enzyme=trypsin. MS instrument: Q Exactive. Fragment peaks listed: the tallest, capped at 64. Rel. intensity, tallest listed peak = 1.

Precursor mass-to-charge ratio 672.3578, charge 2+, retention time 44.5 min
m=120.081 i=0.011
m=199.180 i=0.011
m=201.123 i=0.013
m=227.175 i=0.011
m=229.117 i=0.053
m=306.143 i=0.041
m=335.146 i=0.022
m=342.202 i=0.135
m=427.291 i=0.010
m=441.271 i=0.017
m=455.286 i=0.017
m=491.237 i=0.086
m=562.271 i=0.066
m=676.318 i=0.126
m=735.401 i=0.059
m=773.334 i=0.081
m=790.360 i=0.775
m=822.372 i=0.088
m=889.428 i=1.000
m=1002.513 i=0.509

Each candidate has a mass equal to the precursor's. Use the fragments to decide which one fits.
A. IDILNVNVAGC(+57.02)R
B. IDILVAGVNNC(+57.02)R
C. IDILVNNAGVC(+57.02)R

The answer is C. Count the b and y ions that match: 8 for A, 7 for B and 10 for C.

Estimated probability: 99%
Fragment matches:
199.180,int(IL-28)
201.123,a2
227.175,int(IL)
229.117,b2
335.146,y2
342.202,b3
427.291,a4
441.271,int(DILV)
455.286,b4
491.237,y4
562.271,y5
676.318,y6
773.334,y7-17
790.360,y7
889.428,y8
1002.513,y9